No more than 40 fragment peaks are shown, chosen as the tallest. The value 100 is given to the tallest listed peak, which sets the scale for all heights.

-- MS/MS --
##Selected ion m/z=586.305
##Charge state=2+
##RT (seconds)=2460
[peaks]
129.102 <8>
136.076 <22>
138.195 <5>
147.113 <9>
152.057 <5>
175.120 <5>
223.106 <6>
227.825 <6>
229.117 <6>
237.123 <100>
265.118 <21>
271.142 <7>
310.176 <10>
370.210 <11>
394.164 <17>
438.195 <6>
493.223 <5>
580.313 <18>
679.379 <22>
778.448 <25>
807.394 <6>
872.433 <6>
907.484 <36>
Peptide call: TYEVVGNVYK
Confidence: 0.99
Mods: none
Theoretical neutral mass: 1170.5921 Da
Species: Aspergillus oryzae
Stretches of unproven order: T1-Y2, G6-V8
Fragment matches: 129.10 (y1-18) | 136.08 (immonium Y) | 147.11 (y1) | 229.12 (int. EV) | 237.12 (a2) | 265.12 (b2) | 271.14 (int. VGN) | 310.18 (y2) | 370.21 (int. VVGN) | 394.16 (b3) | 580.31 (y5) | 679.38 (y6) | 778.45 (y7) | 907.48 (y8)

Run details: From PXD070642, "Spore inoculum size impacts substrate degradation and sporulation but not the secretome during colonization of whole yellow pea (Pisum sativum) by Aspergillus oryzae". The study covers Lathyrus oleraceus and Aspergillus oryzae RIB40. The study asks how spore inoculum size affects solid-state fermentation of whole yellow pea by Aspergillus oryzae, grown for 7 days. Aqueous extracts of colonized peas from different inoculum sizes were compared by secretome proteomics, alongside enzyme assays, colonization, biomass loss and sporulation. Recorded for this sample: material: aqueous extract of colonized pea; time: 7 days; medium: whole yellow pea (solid-state fermentation). Peptides were produced with trypsin as the protease. MS/MS acquired on Orbitrap Exploris 480.